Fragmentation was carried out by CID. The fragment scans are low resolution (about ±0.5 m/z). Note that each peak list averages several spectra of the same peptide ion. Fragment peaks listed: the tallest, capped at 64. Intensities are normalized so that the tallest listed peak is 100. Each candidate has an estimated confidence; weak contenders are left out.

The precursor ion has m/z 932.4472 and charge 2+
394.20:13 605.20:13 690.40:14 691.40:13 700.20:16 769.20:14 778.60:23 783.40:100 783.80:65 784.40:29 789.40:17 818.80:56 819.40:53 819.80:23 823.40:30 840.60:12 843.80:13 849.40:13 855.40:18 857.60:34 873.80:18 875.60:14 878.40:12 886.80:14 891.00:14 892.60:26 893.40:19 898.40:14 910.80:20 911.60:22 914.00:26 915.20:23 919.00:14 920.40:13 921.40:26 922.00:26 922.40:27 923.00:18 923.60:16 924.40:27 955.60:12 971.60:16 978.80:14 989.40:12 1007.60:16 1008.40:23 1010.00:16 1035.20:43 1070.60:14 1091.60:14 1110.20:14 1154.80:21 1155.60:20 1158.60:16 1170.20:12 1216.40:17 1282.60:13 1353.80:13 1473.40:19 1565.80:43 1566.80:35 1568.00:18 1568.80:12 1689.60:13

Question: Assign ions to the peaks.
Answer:
690.40 → y5+
920.40 → y7+ +TE
1007.60 → y8+ +S
1154.80 → y9+ +F
1282.60 → y10+ +Q
1353.80 → y11+ +A
1565.80 → y13+ +PD
783.40 → y13++
818.80 → y14++ +A
875.60 → y15++ +L
857.60 → b8+
840.60 → b8-NH3+
1566.80 → y13+ iso1

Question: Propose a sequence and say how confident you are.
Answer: NLAPDAQFSTESWIER - 99%